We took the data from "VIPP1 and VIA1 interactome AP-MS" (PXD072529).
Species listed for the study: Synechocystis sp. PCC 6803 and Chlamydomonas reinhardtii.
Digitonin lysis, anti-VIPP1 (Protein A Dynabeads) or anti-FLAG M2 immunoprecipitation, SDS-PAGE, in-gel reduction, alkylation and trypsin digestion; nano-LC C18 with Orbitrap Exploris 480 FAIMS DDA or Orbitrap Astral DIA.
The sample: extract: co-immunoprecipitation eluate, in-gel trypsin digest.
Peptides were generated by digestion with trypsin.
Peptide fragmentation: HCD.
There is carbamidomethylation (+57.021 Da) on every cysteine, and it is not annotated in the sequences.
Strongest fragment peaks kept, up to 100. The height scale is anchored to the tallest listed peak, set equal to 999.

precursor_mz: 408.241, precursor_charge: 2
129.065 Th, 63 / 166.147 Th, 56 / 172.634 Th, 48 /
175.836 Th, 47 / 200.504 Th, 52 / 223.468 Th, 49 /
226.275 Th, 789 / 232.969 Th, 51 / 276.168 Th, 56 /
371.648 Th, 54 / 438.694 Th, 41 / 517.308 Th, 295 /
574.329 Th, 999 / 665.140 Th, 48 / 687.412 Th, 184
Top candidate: GALGGALTR, probability 98%
Monoisotopic mass: 814.4661 Da
Matched intensity: 56%
Bond coverage: 4 of 8
Measured neutral mass: 814.467 Da
Order not shown by the fragments: G1-A2, G5-L7, T8-R9
Identified fragments:
y6	574.33
y5	517.31
y7	687.41
b2	129.07
y2	276.17